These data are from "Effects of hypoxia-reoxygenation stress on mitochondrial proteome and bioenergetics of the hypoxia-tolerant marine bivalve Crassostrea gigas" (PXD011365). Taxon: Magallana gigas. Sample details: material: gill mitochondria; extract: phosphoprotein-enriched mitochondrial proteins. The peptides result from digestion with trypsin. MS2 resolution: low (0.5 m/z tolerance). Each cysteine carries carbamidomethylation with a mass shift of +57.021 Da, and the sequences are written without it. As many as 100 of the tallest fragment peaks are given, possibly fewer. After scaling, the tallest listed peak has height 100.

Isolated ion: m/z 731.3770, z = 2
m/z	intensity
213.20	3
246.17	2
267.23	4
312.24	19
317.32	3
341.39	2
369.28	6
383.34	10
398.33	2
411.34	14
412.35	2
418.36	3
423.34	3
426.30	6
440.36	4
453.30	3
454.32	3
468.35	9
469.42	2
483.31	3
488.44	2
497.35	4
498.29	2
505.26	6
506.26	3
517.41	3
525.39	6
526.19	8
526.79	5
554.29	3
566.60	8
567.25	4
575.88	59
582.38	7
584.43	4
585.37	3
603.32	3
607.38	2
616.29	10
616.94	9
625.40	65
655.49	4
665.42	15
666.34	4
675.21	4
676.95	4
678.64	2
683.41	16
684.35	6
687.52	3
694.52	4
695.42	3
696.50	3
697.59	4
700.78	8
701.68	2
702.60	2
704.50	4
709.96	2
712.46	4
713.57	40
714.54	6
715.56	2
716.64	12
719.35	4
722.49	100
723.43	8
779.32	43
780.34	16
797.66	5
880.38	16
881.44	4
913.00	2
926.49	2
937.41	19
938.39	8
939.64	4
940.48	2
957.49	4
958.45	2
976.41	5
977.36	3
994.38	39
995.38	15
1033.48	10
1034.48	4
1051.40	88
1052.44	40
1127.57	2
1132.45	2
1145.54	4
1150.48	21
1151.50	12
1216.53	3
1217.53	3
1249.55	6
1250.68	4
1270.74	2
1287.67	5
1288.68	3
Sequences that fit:
1. LVVVGGGTGGCSTAAR, 99%
Molecular formula: C59H104N20O21S; Theoretical neutral mass: 1460.7406 Da; Precursor error: -0.8 ppm; Cleavages seen: 12 of 15; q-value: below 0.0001; Order not fixed by the main ion series: L1-V2, G9-C11
Peaks accounted for: 213.20 [b2] | 246.17 [y2] | 312.24 [b3] | 317.32 [y3] | 383.34 [a4] | 411.34 [b4] | 412.35 [b4 isotope] | 418.36 [y4] | 440.36 [a5] | 468.35 [b5] | 469.42 [b5 isotope] | 497.35 [a6] | 505.26 [y5] | 506.26 [y5 isotope] | 525.39 [b6] | 526.19 [y12^2] | 554.29 [a7] | 575.88 [y13^2] | 582.38 [b7] | 616.29 [y14-H2O^2] | 625.40 [y14^2] | 665.42 [b8-H2O or y6] | 683.41 [b8] | 684.35 [b8 isotope] | 712.46 [a9] | 722.49 [p-H2O^2] | 779.32 [y8] | 780.34 [y8 isotope] | 880.38 [y9] | 881.44 [y9 isotope] | 937.41 [y10] | 938.39 [y10 isotope] | 957.49 [b11] | 958.45 [b11 isotope] | 976.41 [y11-H2O] | 994.38 [y11] | 995.38 [y11 isotope] | 1033.48 [y12-H2O] | 1051.40 [y12] | 1052.44 [y12 isotope] | 1127.57 [b13-H2O] | 1132.45 [y13-H2O] | 1145.54 [b13] | 1150.48 [y13] | 1151.50 [y13 isotope] | 1216.53 [b14] | 1217.53 [b14 isotope] | 1249.55 [y14] | 1250.68 [y14 isotope] | 1287.67 [b15] | 1288.68 [b15 isotope]